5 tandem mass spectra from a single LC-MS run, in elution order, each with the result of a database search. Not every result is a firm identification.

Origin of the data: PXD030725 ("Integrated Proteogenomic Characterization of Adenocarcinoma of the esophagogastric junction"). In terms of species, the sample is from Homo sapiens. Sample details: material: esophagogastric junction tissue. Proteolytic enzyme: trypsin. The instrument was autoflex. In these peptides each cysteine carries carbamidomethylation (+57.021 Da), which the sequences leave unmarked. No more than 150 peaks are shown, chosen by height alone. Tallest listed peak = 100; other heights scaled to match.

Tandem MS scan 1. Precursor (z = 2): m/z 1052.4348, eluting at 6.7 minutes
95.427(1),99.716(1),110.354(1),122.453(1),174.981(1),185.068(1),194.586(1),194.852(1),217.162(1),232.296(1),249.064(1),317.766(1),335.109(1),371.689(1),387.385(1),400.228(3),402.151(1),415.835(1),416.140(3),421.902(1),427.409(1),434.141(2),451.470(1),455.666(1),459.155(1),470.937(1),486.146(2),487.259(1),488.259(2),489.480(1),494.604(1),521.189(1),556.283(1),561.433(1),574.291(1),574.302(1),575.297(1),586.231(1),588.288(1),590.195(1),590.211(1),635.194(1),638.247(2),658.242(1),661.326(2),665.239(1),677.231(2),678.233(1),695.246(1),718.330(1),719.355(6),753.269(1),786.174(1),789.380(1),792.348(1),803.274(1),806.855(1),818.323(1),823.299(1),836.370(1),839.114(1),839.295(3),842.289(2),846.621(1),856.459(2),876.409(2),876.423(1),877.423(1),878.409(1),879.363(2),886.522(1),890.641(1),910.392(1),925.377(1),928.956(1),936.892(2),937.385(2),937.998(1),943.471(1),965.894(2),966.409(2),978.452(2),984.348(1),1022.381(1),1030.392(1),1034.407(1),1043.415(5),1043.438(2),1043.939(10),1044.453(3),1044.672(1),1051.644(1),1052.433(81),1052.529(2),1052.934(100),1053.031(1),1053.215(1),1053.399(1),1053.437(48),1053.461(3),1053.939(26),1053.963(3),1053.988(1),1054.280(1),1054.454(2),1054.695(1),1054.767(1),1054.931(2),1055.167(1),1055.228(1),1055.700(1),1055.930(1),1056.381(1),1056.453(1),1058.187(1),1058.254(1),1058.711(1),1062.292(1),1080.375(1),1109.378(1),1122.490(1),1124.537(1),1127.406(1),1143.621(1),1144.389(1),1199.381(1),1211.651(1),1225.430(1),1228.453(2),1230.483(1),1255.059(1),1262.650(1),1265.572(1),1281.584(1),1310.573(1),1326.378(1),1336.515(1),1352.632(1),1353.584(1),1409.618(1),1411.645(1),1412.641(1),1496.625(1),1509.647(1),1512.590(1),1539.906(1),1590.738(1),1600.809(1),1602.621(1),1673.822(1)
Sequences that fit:
1. SSGN(+0.98)SSSSGSGSGSTSAGSSSPGAR, 95%
Chemical formula: C76H126N28O42 | Error: -1.6 ppm | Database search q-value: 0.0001 | Measured neutral mass: 2102.855 Da
Matched peaks:
* 400.23 = y4
* 487.26 = y5
* 574.29 = y6
* 661.33 = y7
* 789.38 = y9
* 876.42 = y10
* 1265.57 = y15
* 1409.62 = y17
* 1496.63 = y18
* 792.35 = y19²⁺
* 879.36 = y21²⁺
* 936.89 = y22²⁺
* 521.19 = b6
* 695.25 = b8
* 839.30 = b10
* 1127.41 = b14
* 1228.45 = b15
* 556.28 = y6-H2O
* 416.14 = b5-H2O
* 590.21 = b7-H2O
* 677.23 = b8-H2O
* 1022.38 = b13-H2O
* 1109.38 = b14-H2O
* 1512.59 = b19-H2O
* 1043.44 = precursor-H2O²⁺
* 1043.94 = precursor-NH3²⁺
* 1052.43 = precursor²⁺
* 678.23 = b8-H2O 13C
* 877.42 = y10 13C
* 1052.93 = precursor²⁺ 13C

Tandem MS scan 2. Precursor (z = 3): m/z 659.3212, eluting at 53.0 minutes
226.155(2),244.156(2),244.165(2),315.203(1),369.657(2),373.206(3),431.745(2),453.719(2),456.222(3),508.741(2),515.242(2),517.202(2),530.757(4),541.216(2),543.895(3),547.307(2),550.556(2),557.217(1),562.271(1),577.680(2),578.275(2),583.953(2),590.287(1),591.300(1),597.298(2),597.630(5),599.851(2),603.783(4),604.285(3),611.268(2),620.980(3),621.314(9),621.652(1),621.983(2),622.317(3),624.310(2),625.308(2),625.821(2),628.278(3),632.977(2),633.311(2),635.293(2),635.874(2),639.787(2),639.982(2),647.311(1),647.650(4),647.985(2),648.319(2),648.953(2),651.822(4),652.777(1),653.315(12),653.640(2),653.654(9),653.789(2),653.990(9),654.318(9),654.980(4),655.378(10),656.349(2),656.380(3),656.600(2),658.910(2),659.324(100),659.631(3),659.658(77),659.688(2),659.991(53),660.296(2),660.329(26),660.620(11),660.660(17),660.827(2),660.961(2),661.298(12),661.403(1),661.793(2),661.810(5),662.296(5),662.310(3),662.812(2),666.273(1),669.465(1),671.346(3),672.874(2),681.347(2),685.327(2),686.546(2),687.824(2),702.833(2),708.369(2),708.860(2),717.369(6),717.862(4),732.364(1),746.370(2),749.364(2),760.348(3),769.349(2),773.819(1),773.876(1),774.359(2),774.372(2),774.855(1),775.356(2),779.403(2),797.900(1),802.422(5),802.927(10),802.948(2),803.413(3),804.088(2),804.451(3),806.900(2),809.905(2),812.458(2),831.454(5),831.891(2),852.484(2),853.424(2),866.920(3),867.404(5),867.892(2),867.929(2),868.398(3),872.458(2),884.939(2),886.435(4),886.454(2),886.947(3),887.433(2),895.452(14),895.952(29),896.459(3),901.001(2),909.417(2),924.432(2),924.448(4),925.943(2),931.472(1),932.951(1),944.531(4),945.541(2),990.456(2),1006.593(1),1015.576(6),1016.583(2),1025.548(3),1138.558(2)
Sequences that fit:
1. DAGEGLLAVQITDPEGKPK + a calcium ion in place of two protons (+37.947 Da) (site open), 40%
Measured neutral mass: 1974.942 Da
Matched peaks:
* 244.17 = y2
* 655.38 = y6
* 717.37 = y13²⁺
* 802.42 = y15²⁺
* 895.45 = y17²⁺
* 620.98 = y18³⁺
* 866.92 = b17²⁺
* 226.16 = y2-H2O
* 651.82 = y12-H2O²⁺
* 708.37 = y13-H2O²⁺
* 708.86 = y13-NH3²⁺
* 886.45 = y17-H2O²⁺
* 653.32 = precursor-H2O³⁺
* 659.32 = precursor³⁺
* 653.65 = precursor-H2O³⁺ 13C
* 653.99 = precursor-H2O³⁺ 13C2
* 656.38 = y6 13C
* 659.66 = precursor³⁺ 13C
* 659.99 = precursor³⁺ 13C2
* 660.33 = precursor³⁺ 13C3
* 802.93 = y15²⁺ 13C
* 895.95 = y17²⁺ 13C
* 896.46 = y17²⁺ 13C2

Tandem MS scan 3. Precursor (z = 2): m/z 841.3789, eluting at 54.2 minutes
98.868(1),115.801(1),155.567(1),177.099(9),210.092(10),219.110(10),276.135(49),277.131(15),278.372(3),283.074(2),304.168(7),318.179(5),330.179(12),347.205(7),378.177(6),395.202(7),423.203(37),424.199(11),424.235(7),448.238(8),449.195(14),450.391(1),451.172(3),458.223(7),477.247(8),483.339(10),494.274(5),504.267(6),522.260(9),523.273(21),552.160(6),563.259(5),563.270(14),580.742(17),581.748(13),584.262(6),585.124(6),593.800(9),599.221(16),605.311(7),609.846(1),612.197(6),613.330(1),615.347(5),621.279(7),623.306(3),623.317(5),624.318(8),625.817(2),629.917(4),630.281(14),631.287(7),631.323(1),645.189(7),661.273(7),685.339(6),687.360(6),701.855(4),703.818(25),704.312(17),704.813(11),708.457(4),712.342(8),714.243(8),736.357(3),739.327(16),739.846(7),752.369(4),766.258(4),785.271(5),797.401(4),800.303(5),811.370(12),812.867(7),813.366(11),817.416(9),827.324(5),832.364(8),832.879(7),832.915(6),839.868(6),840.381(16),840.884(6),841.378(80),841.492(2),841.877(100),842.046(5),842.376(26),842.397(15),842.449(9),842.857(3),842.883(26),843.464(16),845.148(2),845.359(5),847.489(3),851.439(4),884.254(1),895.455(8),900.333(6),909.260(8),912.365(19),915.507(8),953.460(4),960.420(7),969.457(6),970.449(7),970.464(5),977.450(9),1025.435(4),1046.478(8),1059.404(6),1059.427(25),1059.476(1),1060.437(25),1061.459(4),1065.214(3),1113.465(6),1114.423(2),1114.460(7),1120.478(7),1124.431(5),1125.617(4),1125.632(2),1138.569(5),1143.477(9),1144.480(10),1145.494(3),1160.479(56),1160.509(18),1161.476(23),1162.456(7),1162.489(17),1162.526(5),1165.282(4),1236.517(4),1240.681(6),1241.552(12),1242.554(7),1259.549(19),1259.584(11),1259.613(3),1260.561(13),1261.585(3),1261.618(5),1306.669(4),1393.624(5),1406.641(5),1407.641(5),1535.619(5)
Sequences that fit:
1. GFAFVTFD(-18.01)DHDSVDK, 40%
2. GFAFVTFDD(-18.01)HDSVDK, 40%
3. GFAFVTFDDHD(-18.01)SVDK, 5%
Measured neutral mass: 1680.743 Da
Matched peaks (top candidate):
* 448.24 = y4
* 563.27 = y5
* 912.37 = y8
* 1059.43 = y9
* 1160.48 = y10
* 580.74 = y10²⁺
* 1259.55 = y11
* 630.28 = y11²⁺
* 1406.64 = y12
* 703.82 = y12²⁺
* 739.33 = y13²⁺
* 812.87 = y14²⁺
* 276.14 = b3
* 423.20 = b4
* 522.26 = b5
* 623.32 = b6
* 661.27 = b12²⁺
* 1535.62 = b14
* 1143.48 = y10-NH3
* 1241.55 = y11-H2O
* 621.28 = y11-H2O²⁺
* 504.27 = b5-H2O
* 605.31 = b6-H2O
* 752.37 = b7-H2O
* 177.10 = a2
* 494.27 = a5
* 832.36 = precursor-H2O²⁺
* 832.88 = precursor-NH3²⁺
* 841.38 = precursor²⁺
* 219.11 = int(FA)
* 318.18 = int(AFV)
* 813.37 = y14²⁺ 13C
* 841.88 = precursor²⁺ 13C
* 842.38 = precursor²⁺ 13C2
* 1060.44 = y9 13C
* 1144.48 = y10-NH3 13C
* 1161.48 = y10 13C
* 1162.49 = y10 13C2
* 1242.55 = y11-H2O 13C
* 1260.56 = y11 13C
* 1407.64 = y12 13C

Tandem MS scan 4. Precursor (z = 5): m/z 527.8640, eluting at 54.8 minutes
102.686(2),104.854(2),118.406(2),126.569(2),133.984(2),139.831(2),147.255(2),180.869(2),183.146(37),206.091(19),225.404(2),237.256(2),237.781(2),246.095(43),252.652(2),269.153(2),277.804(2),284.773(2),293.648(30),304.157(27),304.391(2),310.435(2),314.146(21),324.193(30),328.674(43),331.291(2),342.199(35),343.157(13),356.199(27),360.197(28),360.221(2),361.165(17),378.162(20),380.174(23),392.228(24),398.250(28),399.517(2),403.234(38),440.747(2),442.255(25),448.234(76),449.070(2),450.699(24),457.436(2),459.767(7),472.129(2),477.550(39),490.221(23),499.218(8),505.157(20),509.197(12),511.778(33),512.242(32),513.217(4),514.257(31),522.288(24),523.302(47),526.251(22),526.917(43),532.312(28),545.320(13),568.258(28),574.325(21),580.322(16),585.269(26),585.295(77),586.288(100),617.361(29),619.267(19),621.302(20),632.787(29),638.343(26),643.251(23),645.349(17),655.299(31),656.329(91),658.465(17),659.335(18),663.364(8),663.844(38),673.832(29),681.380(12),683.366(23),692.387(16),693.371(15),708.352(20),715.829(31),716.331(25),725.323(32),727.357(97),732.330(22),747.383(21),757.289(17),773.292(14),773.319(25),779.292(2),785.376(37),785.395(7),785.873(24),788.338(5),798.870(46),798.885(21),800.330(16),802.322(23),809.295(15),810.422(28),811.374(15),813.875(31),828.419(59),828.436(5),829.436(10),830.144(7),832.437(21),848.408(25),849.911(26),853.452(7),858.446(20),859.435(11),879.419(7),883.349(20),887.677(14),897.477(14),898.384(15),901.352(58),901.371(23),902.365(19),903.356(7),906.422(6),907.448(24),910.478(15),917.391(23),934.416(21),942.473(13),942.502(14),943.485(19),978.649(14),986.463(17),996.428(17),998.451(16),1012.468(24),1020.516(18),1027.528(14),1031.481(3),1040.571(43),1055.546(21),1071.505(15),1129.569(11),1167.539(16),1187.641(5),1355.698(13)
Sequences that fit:
1. PGSHFCGGTLIHPSFVLTAAHCLR, 90%
Chemical formula: C117H179N35O31S2 | Error: -4.2 ppm | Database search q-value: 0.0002 | Measured neutral mass: 2634.284 Da
Matched peaks:
* 448.23 = y3
* 585.30 = y4
* 656.33 = y5
* 328.67 = y5²⁺
* 727.36 = y6
* 828.42 = y7
* 1040.57 = y9
* 1187.64 = y10
* 1055.55 = y19²⁺
* 526.25 = b5
* 800.33 = b8
* 901.37 = b9
* 632.79 = b12²⁺
* 568.26 = y4-NH3
* 810.42 = y7-H2O
* 811.37 = y7-NH3
* 511.78 = y9-H2O²⁺
* 361.17 = b4-H2O
* 883.35 = b9-H2O
* 996.43 = b10-H2O
* 715.83 = b14-H2O²⁺
* 716.33 = b14-H2O²⁺ 13C

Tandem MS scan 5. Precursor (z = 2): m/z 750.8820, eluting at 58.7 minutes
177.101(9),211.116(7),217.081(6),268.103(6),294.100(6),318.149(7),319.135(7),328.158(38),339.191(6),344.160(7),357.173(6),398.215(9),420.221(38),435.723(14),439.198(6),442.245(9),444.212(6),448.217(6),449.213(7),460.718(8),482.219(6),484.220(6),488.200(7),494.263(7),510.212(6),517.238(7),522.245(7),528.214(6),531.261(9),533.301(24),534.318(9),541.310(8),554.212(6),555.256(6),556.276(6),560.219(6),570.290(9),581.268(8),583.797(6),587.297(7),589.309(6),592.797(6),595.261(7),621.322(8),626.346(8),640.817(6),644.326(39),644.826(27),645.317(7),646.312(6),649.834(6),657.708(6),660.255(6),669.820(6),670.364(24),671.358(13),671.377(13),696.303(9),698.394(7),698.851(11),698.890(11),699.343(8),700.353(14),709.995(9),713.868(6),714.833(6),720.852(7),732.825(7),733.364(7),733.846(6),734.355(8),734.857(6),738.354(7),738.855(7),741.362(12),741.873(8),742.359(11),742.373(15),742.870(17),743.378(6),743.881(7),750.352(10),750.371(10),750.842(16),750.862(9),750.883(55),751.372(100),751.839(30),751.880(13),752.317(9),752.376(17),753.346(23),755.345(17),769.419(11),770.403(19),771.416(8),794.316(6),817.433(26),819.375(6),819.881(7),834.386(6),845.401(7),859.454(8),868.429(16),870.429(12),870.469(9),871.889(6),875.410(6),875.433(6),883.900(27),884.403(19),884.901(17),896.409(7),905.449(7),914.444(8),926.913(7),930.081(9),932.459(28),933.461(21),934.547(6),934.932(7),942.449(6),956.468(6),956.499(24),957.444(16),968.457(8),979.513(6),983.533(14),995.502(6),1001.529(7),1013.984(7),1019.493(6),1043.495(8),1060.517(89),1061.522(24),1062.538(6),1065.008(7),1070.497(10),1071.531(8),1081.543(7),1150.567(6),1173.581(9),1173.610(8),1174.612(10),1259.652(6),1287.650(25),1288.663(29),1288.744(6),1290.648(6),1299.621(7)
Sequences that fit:
1. NVNIQN(+0.98)FHISWK, 95%
Chemical formula: C69H101N19O19 | Error: -1.8 ppm | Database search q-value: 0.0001 | Measured neutral mass: 1499.749 Da
Matched peaks:
* 420.22 = y3
* 533.30 = y4
* 670.36 = y5
* 817.43 = y6
* 932.46 = y7
* 1060.52 = y8
* 1173.61 = y9
* 587.30 = y9²⁺
* 1287.65 = y10
* 644.33 = y10²⁺
* 328.16 = b3
* 968.46 = b8
* 1081.54 = b9
* 914.44 = y7-H2O
* 1043.50 = y8-NH3
* 522.25 = y8-NH3²⁺
* 1150.57 = b10-H2O
* 741.87 = precursor-H2O²⁺
* 742.37 = precursor-NH3²⁺
* 750.88 = precursor²⁺
* 357.17 = int(IQN(+0.98))
* 398.22 = int(FHI)
* 528.21 = int(QN(+0.98)FH)
* 644.83 = y10²⁺ 13C
* 742.87 = precursor-NH3²⁺ 13C
* 743.38 = precursor-NH3²⁺ 13C2
* 743.88 = precursor-NH3²⁺ 13C3
* 933.46 = y7 13C
* 1061.52 = y8 13C
* 1174.61 = y9 13C
* 1288.66 = y10 13C